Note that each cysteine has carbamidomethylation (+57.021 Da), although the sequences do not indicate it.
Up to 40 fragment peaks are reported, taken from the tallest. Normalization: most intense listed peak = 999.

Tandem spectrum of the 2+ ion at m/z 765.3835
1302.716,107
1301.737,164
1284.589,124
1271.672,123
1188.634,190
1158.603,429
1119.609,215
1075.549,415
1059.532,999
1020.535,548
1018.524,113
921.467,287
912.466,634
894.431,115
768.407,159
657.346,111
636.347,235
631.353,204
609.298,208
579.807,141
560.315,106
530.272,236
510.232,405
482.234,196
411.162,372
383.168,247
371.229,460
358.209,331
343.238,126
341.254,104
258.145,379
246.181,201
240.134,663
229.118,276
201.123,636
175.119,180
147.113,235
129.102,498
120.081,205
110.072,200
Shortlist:
1. SEGHVVGDIFAGDVK 0.99
Modified residues: none
Molecular formula: C67H104N18O23
Share of listed intensity explained: 36%
Protein match: ribose-phosphate diphosphokinase (F7D13_04735, A0ABX6EHP6)
Protein positions: 220-234
Stretches of unproven order: S1-E2, G3-H4, G7-I9, F10-D13
Matched peaks:
1302.716,107 "?"
1301.737,164 "?"
1284.589,124 "b13"
1271.672,123 "?"
1188.634,190 "?"
1158.603,429 "?"
1119.609,215 "y11"
1075.549,415 "?"
1059.532,999 "?"
1020.535,548 "y10"
1018.524,113 "?"
921.467,287 "y9"
912.466,634 "?"
894.431,115 "b9"
768.407,159 "?"
657.346,111 "y13²⁺"
636.347,235 "?"
631.353,204 "?"
609.298,208 "b6"
579.807,141 "?"
560.315,106 "?"
530.272,236 "?"
510.232,405 "b5"
482.234,196 "a5"
411.162,372 "b4"
383.168,247 "a4"
371.229,460 "?"
358.209,331 "?"
343.238,126 "?"
341.254,104 "?"
258.145,379 "?"
246.181,201 "y2"
240.134,663 "?"
229.118,276 "?"
201.123,636 "?"
175.119,180 "?"
147.113,235 "y1"
129.102,498 "y1-H2O"
120.081,205 "Imm-F"
110.072,200 "Imm-H"

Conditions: Organism(s): Methylocystis hydrogenophila. Enzymatic digestion was performed using trypsin. Which instrument? Q Exactive.